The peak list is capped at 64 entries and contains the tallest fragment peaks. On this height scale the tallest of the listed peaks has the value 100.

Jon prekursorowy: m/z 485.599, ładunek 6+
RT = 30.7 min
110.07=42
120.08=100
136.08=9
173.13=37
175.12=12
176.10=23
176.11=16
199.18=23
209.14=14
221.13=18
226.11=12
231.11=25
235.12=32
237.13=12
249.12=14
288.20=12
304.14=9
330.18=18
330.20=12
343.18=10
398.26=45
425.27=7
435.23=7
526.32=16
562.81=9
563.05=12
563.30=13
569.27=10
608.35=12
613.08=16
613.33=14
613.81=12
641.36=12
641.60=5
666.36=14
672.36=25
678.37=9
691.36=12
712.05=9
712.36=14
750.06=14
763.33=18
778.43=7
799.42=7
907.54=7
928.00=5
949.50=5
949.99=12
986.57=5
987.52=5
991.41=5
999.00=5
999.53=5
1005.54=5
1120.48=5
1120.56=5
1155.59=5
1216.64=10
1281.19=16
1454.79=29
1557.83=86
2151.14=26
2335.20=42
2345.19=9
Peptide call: FTVLISPHVNKDARDQYEIRTHLR
Confidence: 90%
Modified residues: none | Formula: C129H206N40O37 | Theoretical neutral mass: 2907.5468 Da | Share of listed intensity explained: 48% | Backbone bonds with an ion: 9 of 23 | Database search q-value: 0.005 | Organism: Escherichia coli | Measured neutral mass: 2907.550 Da
Peak annotations:
- imm H, 110.07
- imm F, 120.08
- y1, 175.12
- a2, 221.13
- b2-H2O, 231.11
- b2, 249.12
- y2, 288.20
- b3-H2O, 330.18
- y6++, 398.26
- internal PHVNKD, 691.36
- y18+++, 750.06
- y21++, 1281.19
- parent++, 1454.79
- y12, 1557.83
- y17, 2151.14
- y19, 2335.20

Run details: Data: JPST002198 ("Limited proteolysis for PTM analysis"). A mycobacterial DNA-binding protein with a long lysine-rich intrinsically disordered region was analysed for post-translational modifications by limited trypsin proteolysis. The native mycobacterial protein was compared with a recombinant version expressed in E. coli, which lacked the lysine methylation. Digestion: trypsin. MS/MS acquired on TripleTOF 5600.